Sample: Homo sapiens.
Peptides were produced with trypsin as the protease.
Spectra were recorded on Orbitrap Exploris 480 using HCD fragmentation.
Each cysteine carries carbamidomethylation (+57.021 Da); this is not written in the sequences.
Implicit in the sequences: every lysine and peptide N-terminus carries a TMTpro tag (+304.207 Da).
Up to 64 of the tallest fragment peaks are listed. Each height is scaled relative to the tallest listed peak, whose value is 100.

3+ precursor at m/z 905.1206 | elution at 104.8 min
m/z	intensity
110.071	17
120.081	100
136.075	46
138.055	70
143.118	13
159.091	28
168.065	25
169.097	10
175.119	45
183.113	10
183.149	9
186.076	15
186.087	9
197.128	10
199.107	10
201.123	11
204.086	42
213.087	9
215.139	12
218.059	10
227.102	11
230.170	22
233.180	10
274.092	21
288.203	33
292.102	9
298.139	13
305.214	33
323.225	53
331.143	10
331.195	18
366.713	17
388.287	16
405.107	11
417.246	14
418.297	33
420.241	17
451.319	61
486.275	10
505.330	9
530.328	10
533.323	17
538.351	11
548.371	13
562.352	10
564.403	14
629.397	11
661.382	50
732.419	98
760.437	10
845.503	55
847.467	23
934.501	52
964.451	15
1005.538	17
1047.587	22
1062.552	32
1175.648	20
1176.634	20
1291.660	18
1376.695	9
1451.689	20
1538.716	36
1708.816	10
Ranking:
* DLQAICGISCDELSSMVLELR [high, 99%]
Formula: C107[13C]7H194N28[15N]2O39S3; Monoisotopic mass: 2712.3457 Da; Error: -2.1 ppm; Share of listed intensity explained: 48%; Backbone bonds with an ion: 20 of 20; Source protein: Thrombospondin-1 (THBS1, P07996); Taxon: Homo sapiens; Measured neutral mass: 2712.340 Da
Peaks accounted for: y1 = 175.119 | int IS-H2O = 183.113 | int IS = 201.123 | int CG = 218.059 | y2 = 288.203 | whole tag = 305.214 | int ICG = 331.143 | int CDE = 405.107 | y3 = 417.246 | b1 = 420.241 | a2 = 505.330 | y4 = 530.328 | b2 = 533.323 | y5 = 629.397 | b3 = 661.382 | b4 = 732.419 | y6 = 760.437 | b5 = 845.503 | y7 = 847.467 | y8 = 934.501 | b6 = 1005.538 | y9 = 1047.587 | b7 = 1062.552 | b8 = 1175.648 | y10 = 1176.634 | y11 = 1291.660 | y12 = 1451.689 | y13 = 1538.716 | y15 = 1708.816